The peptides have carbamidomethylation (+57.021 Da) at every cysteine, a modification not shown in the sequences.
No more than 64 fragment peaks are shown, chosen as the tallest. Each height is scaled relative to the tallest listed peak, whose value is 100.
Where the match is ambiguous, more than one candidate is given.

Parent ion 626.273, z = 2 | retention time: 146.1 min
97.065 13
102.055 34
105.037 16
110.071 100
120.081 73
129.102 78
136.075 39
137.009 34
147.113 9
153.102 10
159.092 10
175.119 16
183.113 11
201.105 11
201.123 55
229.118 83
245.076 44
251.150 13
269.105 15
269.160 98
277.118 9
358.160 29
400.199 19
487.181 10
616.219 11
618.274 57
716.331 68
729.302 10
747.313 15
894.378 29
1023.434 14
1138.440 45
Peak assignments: {"269.16": "y2", "400.20": "y3", "618.27": "y5", "747.31": "y6", "894.38": "y7", "1023.43": "y8", "1138.44": "y9", "229.12": "b2", "358.16": "b3", "251.15": "y2-H2O", "729.30": "y6-H2O", "201.12": "a2", "245.08": "internal-DE", "269.11": "internal-MH", "277.12": "internal-EF", "487.18": "internal-SMMH", "102.06": "immonium E", "110.07": "immonium H", "120.08": "immonium F"}
Likeliest peptide: IDEFESMMHL
Chance of being right: 99%
PTMs: none | Elemental formula: C54H82N12O18S2 | Matched intensity: 70% | Measured neutral mass: 1250.531 Da

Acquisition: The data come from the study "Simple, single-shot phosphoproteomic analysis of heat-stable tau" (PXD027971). Organisms in this study: Macaca mulatta and Rattus norvegicus. Conditions of this sample: material: dorsolateral prefrontal cortex; time: 28.6 years of age; age group: aged; extract: heat-stable fraction, total lysate (unenriched). The peptides come from proteins digested with trypsin. Recorded on Q Exactive.